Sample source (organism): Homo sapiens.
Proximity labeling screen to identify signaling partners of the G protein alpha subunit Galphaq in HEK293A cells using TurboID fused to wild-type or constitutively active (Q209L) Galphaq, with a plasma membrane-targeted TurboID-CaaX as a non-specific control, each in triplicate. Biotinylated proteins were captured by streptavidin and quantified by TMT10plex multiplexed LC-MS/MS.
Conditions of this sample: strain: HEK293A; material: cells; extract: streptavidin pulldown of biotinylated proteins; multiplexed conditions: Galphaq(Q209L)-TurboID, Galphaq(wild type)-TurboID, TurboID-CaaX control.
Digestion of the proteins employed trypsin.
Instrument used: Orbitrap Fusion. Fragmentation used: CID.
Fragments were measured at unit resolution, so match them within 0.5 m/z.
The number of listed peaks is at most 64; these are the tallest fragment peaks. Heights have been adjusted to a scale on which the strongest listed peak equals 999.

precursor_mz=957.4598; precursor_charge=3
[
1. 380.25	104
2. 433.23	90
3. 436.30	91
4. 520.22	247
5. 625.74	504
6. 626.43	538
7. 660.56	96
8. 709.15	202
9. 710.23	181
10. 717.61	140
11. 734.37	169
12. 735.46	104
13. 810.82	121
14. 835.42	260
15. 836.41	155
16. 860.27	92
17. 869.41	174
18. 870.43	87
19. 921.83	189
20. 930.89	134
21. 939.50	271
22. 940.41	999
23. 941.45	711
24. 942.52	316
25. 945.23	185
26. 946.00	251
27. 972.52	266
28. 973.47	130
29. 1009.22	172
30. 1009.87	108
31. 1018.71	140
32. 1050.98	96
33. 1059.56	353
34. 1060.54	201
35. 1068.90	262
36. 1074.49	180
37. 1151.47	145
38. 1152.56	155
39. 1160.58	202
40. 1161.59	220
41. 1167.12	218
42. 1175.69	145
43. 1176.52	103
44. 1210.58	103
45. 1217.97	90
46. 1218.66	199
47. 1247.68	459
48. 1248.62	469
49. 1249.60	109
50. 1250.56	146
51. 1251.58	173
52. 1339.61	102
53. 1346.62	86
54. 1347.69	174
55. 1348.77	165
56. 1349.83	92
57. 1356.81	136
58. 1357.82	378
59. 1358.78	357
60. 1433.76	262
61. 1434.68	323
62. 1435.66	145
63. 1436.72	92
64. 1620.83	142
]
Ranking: unassigned